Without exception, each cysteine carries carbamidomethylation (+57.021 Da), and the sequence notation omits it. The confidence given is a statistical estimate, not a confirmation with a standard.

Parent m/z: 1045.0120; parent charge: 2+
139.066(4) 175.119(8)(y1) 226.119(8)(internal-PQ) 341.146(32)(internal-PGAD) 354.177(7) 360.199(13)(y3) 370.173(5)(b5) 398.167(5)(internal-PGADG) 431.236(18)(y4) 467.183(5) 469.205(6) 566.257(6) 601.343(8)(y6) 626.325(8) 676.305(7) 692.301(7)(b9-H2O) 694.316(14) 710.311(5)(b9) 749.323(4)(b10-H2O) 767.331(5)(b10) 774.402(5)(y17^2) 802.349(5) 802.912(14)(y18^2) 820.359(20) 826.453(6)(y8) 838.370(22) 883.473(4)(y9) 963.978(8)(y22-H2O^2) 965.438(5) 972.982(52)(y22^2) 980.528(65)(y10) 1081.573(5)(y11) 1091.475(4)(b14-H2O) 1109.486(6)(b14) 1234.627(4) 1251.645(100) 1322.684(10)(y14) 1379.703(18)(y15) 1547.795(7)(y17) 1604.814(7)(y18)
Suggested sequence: GSPGADGPAGSPGTPGPQGIAGQR
Confidence in the match: very high
Calculated mass: 2087.9984 Da
Precursor mass error: +5.3 ppm
Backbone bonds with an ion: 14 of 23
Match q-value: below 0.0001
Neutral mass: 2088.009 Da

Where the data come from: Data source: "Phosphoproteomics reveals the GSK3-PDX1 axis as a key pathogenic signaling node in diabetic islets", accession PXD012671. The study's record names Homo sapiens and Mus musculus. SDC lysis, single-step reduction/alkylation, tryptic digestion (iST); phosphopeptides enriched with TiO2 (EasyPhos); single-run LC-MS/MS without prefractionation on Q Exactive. Experimental condition: material: pancreatic islets. The peptides result from digestion with trypsin. Tandem mass spectra were obtained on Q Exactive by means of HCD fragmentation.